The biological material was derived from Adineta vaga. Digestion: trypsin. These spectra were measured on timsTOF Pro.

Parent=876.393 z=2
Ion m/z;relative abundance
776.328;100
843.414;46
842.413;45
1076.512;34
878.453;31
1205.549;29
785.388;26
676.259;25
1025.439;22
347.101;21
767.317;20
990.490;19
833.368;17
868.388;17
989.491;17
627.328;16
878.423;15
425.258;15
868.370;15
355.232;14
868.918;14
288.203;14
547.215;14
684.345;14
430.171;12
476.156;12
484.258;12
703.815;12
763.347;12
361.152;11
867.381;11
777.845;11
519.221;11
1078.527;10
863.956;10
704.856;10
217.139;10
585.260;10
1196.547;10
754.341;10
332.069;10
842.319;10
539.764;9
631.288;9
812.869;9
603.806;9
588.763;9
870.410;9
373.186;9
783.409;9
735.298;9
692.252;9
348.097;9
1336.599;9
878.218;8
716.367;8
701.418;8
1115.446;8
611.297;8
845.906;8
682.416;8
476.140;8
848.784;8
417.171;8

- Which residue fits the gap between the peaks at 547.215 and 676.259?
  Gap 129.044: glutamate (E), residue mass 129.043.

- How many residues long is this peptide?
  Peptide length = 16 residues.

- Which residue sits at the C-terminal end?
  Arginine [R].

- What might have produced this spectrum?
  #1 SIC[Carbamidomethyl]GEESFGTGSDHIR | very strong, 99%

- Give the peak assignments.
  288.203 = y2, 347.101 = internal C[Carbamidomethyl]GE, 361.152 = b3, 425.258 = y3, 519.221 = a5, 547.215 = b5, 627.328 = y5, 676.259 = b6, 684.345 = y6, 767.317 = y14-H2O(2+), 776.328 = y14(2+), 785.388 = y7, 842.413 = y8, 843.414 = y8 isotope, 867.381 = prec-H2O(2+), 989.491 = y9, 990.490 = y9 isotope, 1076.512 = y10, 1205.549 = y11

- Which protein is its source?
  phosphoglucomutase (alpha-D-glucose-1,6-bisphosphate-dependent) (XAT740_LOCUS53807, A0A816EBL1, Adineta ricciae), residues 399 to 414 (other genes whose proteins hold it: 8).

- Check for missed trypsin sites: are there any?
  None present.